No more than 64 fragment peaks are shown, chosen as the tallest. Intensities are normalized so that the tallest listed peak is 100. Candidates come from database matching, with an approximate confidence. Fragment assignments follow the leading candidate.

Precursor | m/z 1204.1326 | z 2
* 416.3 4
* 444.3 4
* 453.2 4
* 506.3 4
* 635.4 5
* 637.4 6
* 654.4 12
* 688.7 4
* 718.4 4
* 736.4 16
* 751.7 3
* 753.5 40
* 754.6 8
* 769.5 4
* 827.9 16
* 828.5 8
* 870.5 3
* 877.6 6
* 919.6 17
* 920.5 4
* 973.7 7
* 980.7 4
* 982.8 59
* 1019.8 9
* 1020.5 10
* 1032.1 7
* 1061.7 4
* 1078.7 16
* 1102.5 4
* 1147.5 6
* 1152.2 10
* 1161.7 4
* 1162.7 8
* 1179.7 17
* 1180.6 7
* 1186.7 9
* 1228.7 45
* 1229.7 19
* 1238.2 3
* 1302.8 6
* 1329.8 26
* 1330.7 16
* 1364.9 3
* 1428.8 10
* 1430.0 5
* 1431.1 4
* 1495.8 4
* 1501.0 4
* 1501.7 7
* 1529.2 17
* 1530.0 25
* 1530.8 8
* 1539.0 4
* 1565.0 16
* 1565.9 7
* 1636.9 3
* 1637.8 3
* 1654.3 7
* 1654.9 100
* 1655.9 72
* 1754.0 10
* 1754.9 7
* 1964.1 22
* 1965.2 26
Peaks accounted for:
m/z 1654.9: y15
m/z 1655.9: y15 13C
m/z 982.8: y18(2+)
m/z 1228.7: y11
m/z 753.5: b7
m/z 1329.8: y12
m/z 1965.2: y18 13C
m/z 1964.1: y18
m/z 1229.7: y11 13C
m/z 919.6: y8
m/z 1179.7: b11
m/z 1330.7: y12 13C
m/z 1078.7: b10
m/z 827.9: y15(2+)
m/z 736.4: b7-17
m/z 654.4: b6
m/z 1754.0: y16
m/z 1428.8: y13
m/z 1162.7: b11-17
m/z 754.6: b7 13C
m/z 973.7: y18-18(2+)
m/z 1032.1: y19(2+)
m/z 1180.6: b11 13C
m/z 1754.9: y16 13C
m/z 877.6: y16(2+)
m/z 637.4: b6-17
m/z 1430.0: y13 13C
m/z 1061.7: b10-17
m/z 444.3: b4
m/z 1161.7: b11-18
m/z 920.5: y8 13C
m/z 416.3: a4
m/z 1636.9: y15-18
m/z 1637.8: y15-18 13C
Candidates, best first: {"VMNVPIVPEVTPPDGLYDINPK": "high"}
Modifications: none | Elemental formula: C110H175N25O33S | Calculated mass: 2406.2505 Da | Precursor mass error: +0.1 ppm | Matched intensity: 75% | Bonds covered: 8 of 21 | Source protein: Putative pyruvate, phosphate dikinase regulatory protein (NWMN_1466, A6QHA6) | Protein positions: 171-192 | Organism: Staphylococcus aureus

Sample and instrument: Organism of origin: Staphylococcus aureus subsp. aureus str. Newman. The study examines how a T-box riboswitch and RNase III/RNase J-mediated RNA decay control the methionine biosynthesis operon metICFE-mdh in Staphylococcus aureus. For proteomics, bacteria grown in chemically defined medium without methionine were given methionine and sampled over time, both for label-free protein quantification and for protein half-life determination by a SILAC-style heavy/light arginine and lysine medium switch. Sample details: strain: Newman; material: cells; medium: chemically defined medium without methionine; treatment: methionine addition after methionine deprivation; dose: 10 mM methionine. Proteolysis was carried out with trypsin. Fragment tolerance: 0.5 m/z.